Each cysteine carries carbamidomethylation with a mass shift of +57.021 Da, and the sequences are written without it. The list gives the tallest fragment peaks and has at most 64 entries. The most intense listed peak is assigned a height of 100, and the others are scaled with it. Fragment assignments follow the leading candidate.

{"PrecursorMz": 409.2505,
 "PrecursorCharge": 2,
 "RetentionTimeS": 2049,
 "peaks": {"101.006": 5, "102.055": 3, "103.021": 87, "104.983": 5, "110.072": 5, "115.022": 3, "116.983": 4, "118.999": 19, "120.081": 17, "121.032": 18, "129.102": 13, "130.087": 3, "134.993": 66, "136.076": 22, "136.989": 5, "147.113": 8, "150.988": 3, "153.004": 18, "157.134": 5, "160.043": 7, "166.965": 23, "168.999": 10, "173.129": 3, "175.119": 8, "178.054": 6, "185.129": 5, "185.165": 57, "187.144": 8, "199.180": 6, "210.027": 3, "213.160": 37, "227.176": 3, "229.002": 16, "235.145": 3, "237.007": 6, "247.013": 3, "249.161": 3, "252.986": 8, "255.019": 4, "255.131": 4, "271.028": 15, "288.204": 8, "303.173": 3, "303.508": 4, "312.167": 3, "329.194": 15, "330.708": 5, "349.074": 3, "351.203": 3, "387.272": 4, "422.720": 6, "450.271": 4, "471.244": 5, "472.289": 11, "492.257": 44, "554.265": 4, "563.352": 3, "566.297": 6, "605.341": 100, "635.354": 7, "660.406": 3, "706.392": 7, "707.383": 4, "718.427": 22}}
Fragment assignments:
- 175.119: y1 +R
- 329.194: y3 +GP
- 492.257: y4 +Y
- 605.341: y5 +L
- 303.173: y5^2
- 718.427: y6 +L
- 213.160: b2 +VL
- 312.167: y3-NH3
- 351.203: y6-NH3^2
- 185.165: a2
- 136.076: Y immonium
Proposed sequence: VLLYGPR
Est. probability: 0.98
Formula: C39H64N10O9
Mass error: +0.8 ppm
Cleavages seen: 5 of 6
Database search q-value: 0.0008
Organism: Homo sapiens
Measured neutral mass: 816.486 Da
Peptide ends: one end was not made by the enzyme

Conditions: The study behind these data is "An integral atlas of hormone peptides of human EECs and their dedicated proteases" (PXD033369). Sample source (organism): Homo sapiens. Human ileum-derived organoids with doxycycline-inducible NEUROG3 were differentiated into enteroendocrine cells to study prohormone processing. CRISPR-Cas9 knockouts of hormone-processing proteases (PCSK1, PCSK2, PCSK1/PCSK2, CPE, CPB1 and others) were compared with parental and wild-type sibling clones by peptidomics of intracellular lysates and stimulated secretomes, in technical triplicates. Recorded for this sample: genotype: wild type. Cleaved with trypsin. The instrument was Orbitrap Exploris 480.